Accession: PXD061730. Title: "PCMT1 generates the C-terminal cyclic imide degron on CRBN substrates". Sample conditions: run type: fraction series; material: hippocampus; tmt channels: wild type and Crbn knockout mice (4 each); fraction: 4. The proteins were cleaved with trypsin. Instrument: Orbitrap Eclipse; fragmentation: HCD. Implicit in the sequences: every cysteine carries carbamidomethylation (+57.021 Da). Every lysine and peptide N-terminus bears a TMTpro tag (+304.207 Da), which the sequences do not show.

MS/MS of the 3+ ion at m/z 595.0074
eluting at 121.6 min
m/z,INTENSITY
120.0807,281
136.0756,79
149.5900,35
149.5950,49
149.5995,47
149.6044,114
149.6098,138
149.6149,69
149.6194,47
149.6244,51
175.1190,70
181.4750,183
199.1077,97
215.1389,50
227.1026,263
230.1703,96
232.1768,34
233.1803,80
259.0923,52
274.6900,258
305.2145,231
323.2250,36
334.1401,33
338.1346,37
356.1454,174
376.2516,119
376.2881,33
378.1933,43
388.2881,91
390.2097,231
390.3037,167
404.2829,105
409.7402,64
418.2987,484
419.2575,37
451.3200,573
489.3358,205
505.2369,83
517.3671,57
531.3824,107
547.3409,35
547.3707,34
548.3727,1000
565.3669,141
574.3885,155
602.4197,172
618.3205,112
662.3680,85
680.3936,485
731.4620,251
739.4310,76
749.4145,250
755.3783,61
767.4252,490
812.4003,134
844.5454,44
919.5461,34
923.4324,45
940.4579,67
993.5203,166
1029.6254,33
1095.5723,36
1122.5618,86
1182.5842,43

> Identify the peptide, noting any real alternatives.
IFDSPEELPK
Confidence: very high, 99%
Lower-ranked matches: none

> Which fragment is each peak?
y1 451.32; y2 548.37; y2^2+ 274.69; y5 919.55; b1 418.30; b2 565.37; b3 680.39; b4 767.43; b6 993.52; b7 1122.56; b4-H2O 749.41; a1 390.30; a4 739.43; internal PE-CO 199.11; internal PE 227.10; internal EE 259.09; internal PEE-H2O 338.13; internal PEE 356.15; Imm-F 120.08; intact tag 305.21

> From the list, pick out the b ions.
b1, b2, b3, b4, b6 and b7.

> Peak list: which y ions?
y1, y2 and y5.

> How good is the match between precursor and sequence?
Theory gives m/z 595.0093; the error is then -3.2 ppm.